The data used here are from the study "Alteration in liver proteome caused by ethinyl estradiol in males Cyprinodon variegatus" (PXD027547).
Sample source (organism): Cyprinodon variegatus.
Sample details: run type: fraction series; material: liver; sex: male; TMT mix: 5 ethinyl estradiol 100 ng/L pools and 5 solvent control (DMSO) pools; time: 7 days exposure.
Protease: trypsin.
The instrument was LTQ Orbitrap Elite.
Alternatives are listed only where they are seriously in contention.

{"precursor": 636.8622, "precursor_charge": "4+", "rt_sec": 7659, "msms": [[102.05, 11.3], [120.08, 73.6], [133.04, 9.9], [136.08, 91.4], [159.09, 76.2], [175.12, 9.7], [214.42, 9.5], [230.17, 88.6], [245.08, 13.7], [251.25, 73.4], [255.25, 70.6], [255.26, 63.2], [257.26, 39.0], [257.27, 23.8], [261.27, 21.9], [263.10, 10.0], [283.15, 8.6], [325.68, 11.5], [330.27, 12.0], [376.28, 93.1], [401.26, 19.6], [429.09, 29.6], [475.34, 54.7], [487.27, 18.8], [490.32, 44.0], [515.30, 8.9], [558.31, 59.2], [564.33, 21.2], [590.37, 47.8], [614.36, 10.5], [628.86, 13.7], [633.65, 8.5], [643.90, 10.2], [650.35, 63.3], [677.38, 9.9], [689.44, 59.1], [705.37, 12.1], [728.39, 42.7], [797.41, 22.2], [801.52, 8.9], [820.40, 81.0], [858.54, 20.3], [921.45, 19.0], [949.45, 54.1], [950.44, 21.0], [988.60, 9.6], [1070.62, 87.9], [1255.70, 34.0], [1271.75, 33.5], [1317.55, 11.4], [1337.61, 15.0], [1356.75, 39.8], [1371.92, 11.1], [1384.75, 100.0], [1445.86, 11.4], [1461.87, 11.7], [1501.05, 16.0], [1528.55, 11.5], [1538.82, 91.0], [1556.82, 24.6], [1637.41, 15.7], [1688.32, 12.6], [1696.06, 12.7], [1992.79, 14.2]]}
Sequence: (+229.16)-VK(+229.16)DGPN(+0.98)GQEATWIVDVK(+229.16)
Reliability: 95%
Formula: C106[13C]12H189N24[15N]3O34 | Precursor mass error: -0.3 ppm | Bond coverage: 12 of 16 | From protein: Sterol carrier protein 2b (A0A3Q2GC28) | Residues: 48-64 | Taxon: Cyprinodon variegatus | Precursor neutral mass: 2543.420 Da | Order not shown by the fragments: V1-D3, P5-N6, W12-I13
Ion assignments: {"imm. E": 102.05, "imm. W": 159.09, "cleaved tag": 230.17, "y1": 376.28, "b3(2+)": 401.26, "y2": 475.34, "b7(2+)": 564.33, "y3": 590.37, "y4": 689.44, "b10(2+)": 728.39, "b3": 801.52, "b4": 858.54, "y6": 988.60, "b6": 1070.62, "b8": 1255.70, "a9": 1356.75, "b9": 1384.75, "b11-18": 1538.82, "b11": 1556.82}